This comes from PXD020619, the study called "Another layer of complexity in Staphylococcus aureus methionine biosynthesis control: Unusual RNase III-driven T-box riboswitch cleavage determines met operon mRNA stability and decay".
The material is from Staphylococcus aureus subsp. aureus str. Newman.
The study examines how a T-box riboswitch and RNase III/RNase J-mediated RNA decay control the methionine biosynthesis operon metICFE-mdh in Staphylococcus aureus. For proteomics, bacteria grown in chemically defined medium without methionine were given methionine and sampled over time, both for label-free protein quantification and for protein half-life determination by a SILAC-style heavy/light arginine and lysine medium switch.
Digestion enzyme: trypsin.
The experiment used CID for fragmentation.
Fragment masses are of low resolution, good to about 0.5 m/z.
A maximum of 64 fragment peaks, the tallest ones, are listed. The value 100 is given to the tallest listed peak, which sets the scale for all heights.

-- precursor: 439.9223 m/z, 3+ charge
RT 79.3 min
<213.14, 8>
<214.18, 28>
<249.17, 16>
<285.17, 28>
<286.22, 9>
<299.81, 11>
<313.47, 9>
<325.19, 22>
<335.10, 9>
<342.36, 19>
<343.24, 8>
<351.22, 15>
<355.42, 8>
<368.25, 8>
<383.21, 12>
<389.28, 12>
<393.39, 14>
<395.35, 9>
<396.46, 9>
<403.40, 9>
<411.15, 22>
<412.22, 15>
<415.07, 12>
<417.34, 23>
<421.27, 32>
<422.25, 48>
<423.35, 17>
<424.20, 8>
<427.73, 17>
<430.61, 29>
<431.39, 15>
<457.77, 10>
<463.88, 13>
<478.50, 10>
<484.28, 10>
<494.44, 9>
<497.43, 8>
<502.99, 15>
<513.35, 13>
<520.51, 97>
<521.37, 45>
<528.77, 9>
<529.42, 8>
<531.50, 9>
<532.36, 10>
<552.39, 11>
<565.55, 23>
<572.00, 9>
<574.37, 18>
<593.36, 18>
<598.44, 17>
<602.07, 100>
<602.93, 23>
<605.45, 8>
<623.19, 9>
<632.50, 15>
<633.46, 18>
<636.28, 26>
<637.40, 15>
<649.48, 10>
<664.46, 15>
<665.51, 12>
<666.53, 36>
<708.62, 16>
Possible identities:
* VALVTGGAQGIGFK, 99%
Theoretical neutral mass: 1316.7452 Da
Precursor mass error: -0.1 ppm
Bond coverage: 7 of 13
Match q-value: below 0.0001
Protein match: Diacetyl reductase [(S)-acetoin forming] (butA, P66775)
Position in protein: 6-19
Species: Staphylococcus aureus
Neutral mass: 1316.745 Da
Stretches of unproven order: V1-A2, L3-V4, T5-G6, Q9-G10, G12-K14
Fragment ions: b7++ at 299.81, y3+ at 351.22, a4+ at 355.42, b4+ at 383.21, y8++ at 389.28, b10++ at 427.73, b5+ or b11++ at 484.28, y12++ at 574.37, b7+ at 598.44, y6+ at 649.48